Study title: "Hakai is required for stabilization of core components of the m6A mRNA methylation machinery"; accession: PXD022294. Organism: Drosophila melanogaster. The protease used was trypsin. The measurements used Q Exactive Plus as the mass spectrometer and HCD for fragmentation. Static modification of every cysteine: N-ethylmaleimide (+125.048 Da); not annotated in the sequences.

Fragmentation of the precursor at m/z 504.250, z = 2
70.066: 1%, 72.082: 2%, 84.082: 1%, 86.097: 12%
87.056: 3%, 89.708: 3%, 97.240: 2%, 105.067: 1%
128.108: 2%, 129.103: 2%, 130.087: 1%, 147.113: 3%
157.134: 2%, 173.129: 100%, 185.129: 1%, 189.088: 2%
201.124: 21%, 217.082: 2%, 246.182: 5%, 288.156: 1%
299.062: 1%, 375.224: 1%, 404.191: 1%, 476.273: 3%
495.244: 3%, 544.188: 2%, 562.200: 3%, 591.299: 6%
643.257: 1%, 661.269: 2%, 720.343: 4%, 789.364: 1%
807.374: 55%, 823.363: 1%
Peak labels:
147.113 → y1
246.182 → y2
375.224 → y3
476.273 → y4
591.299 → y5
720.343 → y6
807.374 → y7
404.191 → y7++
201.124 → b2
288.156 → b3
129.103 → y1-H2O
130.087 → y1-NH3
789.364 → y7-H2O
173.129 → a2
495.244 → precursor-H2O++
189.088 → int SE-CO
217.082 → int SE
72.082 → V immonium
84.082 → K-NH3 immonium
86.097 → L/I immonium
Shortlist:
1) SISEDTEVK (confidence 0.99)
Elemental formula: C41H70N10O19
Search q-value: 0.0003
From protein: Splicing factor SRp54 (Srp54, O61646)
Position in protein: 477-485
Organism: Drosophila melanogaster